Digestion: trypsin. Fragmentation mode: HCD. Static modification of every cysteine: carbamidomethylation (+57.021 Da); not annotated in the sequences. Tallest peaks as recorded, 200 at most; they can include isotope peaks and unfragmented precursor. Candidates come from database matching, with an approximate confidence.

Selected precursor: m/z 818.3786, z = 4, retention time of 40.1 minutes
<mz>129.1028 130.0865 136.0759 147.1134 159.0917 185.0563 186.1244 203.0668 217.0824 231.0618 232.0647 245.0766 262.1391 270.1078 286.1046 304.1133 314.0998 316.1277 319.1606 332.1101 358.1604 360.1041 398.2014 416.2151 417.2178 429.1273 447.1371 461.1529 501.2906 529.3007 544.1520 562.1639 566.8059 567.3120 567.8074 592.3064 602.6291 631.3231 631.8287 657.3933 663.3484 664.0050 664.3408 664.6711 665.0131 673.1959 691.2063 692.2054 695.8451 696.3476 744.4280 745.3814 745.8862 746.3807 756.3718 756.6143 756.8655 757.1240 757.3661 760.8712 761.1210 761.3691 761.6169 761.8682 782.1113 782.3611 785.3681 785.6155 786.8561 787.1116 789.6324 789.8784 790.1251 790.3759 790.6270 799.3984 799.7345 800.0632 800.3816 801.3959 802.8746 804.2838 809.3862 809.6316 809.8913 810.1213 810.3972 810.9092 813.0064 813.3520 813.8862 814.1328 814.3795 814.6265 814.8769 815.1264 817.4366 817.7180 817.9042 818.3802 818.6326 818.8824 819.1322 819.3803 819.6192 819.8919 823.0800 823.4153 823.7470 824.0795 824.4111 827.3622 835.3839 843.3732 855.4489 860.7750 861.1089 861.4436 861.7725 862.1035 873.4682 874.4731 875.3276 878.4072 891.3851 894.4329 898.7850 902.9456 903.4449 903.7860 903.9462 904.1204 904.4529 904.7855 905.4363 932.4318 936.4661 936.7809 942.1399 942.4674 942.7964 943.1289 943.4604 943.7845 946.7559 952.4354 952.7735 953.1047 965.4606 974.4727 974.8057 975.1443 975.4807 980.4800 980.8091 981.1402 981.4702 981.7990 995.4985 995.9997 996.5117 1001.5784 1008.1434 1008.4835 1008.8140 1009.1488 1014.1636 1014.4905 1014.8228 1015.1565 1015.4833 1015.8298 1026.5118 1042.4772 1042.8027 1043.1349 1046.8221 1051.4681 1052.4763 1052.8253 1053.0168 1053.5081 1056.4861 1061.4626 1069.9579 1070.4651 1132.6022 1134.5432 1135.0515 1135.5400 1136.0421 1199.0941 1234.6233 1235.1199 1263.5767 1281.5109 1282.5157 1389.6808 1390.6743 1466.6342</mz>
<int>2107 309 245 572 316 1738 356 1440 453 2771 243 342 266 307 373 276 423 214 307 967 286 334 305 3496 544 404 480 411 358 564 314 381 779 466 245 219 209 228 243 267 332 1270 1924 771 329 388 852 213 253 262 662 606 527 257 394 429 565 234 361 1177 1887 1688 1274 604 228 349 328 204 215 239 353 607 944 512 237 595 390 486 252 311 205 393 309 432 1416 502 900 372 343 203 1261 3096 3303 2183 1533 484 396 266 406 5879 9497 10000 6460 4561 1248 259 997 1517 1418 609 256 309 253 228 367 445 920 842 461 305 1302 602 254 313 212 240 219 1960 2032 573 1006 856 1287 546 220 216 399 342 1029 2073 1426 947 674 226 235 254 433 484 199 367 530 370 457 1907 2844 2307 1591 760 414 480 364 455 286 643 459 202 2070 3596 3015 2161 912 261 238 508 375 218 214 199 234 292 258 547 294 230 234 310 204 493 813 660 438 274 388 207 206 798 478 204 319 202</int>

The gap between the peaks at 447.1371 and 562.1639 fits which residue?
Here the gap is 115.0268, a match for aspartate (D) with its residue mass of 115.0269.

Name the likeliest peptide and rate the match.
DDTDDEIAKYDGKWEVEEMKESKLPGDK
Conf.: confident

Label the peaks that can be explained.
y1	147.1134
y2	262.1391
y3	319.1606
y4	416.2151
y5	529.3007
y6	657.3933
y7	744.4280
y8	873.4682
y9²⁺	501.2906
y10	1132.6022
y10²⁺	566.8059
y11²⁺	631.3231
y12	1390.6743
y12²⁺	695.8451
y13²⁺	745.3814
y15²⁺	902.9456
y17²⁺	995.4985
y17³⁺	664.0050
y18²⁺	1053.0168
y19²⁺	1134.5432
y20³⁺	799.3984
y21³⁺	823.0800
y22³⁺	860.7750
y24³⁺	942.1399
y25³⁺	980.4800
y26³⁺	1014.1636
y26⁴⁺	760.8712
b2	231.0618
b3	332.1101
b4	447.1371
b5	562.1639
b6	691.2063
b7	804.2838
b8	875.3276
b11	1281.5109
b13	1466.6342
b15²⁺	891.3851
b18²⁺	1069.9579
b24³⁺	952.4354
y1-H2O	129.1028
y1-NH3	130.0865
y4-H2O	398.2014
y8-H2O	855.4489
y14-NH3²⁺	801.3959
y15-NH3²⁺	894.4329
b3-H2O	314.0998
b4-H2O	429.1273
b5-H2O	544.1520
b6-H2O	673.1959
a2	203.0668
a3	304.1133
precursor-H2O⁴⁺	813.8862
precursor-NH3⁴⁺	814.1328
precursor⁴⁺	818.3802
internal-GK	186.1244
internal-DT	217.0824
internal-DE	245.0766
internal-PGD	270.1078
internal-WE	316.1277
internal-DEI	358.1604
internal-DDE	360.1041
internal-TDDE	461.1529
imm(Y)	136.0759
imm(W)	159.0917
b2+i	232.0647
y4+i	417.2178
y10²⁺+i	567.3120
y11²⁺+i	631.8287
y17³⁺+i	664.3408
y17³⁺+2i	664.6711
b6+i	692.2054
y12²⁺+i	696.3476
y13²⁺+i	745.8862
y26⁴⁺+i	761.1210
y26⁴⁺+2i	761.3691
y26⁴⁺+3i	761.6169
y20³⁺+i	799.7345
y20³⁺+2i	800.0632
precursor-NH3⁴⁺+i	814.3795
precursor-NH3⁴⁺+2i	814.6265
precursor-NH3⁴⁺+3i	814.8769
precursor⁴⁺+i	818.6326
precursor⁴⁺+2i	818.8824
precursor⁴⁺+3i	819.1322
y21³⁺+i	823.4153
y21³⁺+2i	823.7470
y21³⁺+3i	824.0795
y22³⁺+i	861.1089
y22³⁺+2i	861.4436
y22³⁺+3i	861.7725
y8+i	874.4731
y15²⁺+i	903.4449
y15²⁺+2i	903.9462
y15²⁺+3i	904.4529
y24³⁺+i	942.4674
y24³⁺+2i	942.7964
y24³⁺+3i	943.1289
b24³⁺+i	952.7735
b24³⁺+2i	953.1047
y25³⁺+i	980.8091
y25³⁺+2i	981.1402
y25³⁺+3i	981.4702
y17²⁺+i	995.9997
y26³⁺+i	1014.4905
y26³⁺+2i	1014.8228
y26³⁺+3i	1015.1565
b18²⁺+i	1070.4651
y19²⁺+i	1135.0515
b11+i	1282.5157